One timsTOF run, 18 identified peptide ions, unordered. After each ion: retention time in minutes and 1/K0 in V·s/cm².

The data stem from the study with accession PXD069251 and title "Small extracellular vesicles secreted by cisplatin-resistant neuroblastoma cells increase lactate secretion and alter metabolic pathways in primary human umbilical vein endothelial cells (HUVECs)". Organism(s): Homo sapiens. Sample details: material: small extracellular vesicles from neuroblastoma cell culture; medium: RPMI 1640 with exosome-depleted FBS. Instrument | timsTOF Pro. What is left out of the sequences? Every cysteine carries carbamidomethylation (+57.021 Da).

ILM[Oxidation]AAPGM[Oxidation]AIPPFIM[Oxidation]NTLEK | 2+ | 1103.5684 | 47.1 min | 1.256
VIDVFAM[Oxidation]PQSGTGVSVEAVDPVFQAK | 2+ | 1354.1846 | 49.1 min | 1.358
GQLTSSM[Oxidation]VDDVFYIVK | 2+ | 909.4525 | 44.0 min | 1.163
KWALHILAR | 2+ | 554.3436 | 24.0 min | 0.906
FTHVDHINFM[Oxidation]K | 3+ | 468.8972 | 17.3 min | 0.787
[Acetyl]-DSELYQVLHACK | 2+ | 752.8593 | 34.4 min | 1.065
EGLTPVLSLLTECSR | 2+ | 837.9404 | 51.6 min | 1.078
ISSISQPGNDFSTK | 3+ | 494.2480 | 42.3 min | 0.765
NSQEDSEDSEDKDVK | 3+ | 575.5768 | 7.8 min | 0.846
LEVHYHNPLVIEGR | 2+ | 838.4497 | 26.3 min | 1.080
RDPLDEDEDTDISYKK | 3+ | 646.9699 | 18.8 min | 0.889
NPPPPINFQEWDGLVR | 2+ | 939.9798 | 47.9 min | 1.124
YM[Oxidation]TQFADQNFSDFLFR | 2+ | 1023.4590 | 50.5 min | 1.183
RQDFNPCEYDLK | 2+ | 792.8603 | 23.4 min | 1.029
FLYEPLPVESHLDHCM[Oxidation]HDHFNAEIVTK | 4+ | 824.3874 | 33.5 min | 1.030
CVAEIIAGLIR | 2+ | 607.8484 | 50.0 min | 0.883
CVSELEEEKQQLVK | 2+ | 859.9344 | 21.8 min | 1.122
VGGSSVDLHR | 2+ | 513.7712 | 10.7 min | 0.845